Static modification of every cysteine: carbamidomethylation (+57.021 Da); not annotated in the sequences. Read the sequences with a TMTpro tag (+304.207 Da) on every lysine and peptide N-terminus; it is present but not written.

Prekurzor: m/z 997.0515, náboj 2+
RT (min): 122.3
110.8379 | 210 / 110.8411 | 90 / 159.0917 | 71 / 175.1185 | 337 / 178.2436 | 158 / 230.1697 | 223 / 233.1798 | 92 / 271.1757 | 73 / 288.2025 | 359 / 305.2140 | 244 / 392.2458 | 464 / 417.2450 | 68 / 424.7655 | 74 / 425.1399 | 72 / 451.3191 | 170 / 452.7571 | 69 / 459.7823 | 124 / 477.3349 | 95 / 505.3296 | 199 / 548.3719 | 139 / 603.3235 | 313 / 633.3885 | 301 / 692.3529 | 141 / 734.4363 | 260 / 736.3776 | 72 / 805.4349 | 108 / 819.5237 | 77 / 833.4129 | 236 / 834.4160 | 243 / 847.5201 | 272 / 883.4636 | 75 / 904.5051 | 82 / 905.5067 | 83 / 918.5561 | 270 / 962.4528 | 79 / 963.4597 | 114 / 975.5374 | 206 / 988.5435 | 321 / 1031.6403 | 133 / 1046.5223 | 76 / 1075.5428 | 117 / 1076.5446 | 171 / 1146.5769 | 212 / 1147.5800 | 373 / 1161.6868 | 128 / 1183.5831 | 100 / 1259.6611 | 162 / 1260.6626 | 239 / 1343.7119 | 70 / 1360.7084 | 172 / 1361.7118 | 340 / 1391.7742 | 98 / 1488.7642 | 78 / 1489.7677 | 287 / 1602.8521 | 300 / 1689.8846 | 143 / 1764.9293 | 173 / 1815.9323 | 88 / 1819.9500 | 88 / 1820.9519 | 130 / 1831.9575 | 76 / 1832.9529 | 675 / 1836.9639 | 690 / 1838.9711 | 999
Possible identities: {"SLQTLALETEWELR": "99%"}
Mods: only the fixed ones | Elemental formula: C83[13C]7H146N20[15N]2O28 | Calculated mass: 1992.0852 Da | Matched intensity: 43% | Bond coverage: 12 of 13 | From protein: ER membrane protein complex subunit 1 (EMC1, Q8N766) | Organism: Homo sapiens | Measured neutral mass: 1992.088 Da | Order taken from the database: T9-E10
Annotation: immonium W = 159.0917, y1 = 175.1185, y2-NH3 = 271.1757, y2 = 288.2025, cleaved tag = 305.2140, b1 = 392.2458, y3 = 417.2450, a2 = 477.3349, b2 = 505.3296, y4 = 603.3235, b3 = 633.3885, b4 = 734.4363, y12-NH3++ = 736.3776, a5 = 819.5237, y6 = 833.4129, y6 13C = 834.4160, b5 = 847.5201, b6 = 918.5561, y7 = 962.4528, prec-NH3++ = 988.5435, b7 = 1031.6403, y8 = 1075.5428, y9 = 1146.5769, y10 = 1259.6611, y10 13C = 1260.6626, y11 = 1360.7084, y12 = 1488.7642

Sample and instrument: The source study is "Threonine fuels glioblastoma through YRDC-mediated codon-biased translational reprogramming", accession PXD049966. Sample organism: Homo sapiens. Recorded for this sample: strain: GSC456; material: glioblastoma stem cells; health: glioblastoma; fraction: 04. Enzyme: trypsin. The instrument was Orbitrap Fusion Lumos, and the fragmentation method was HCD.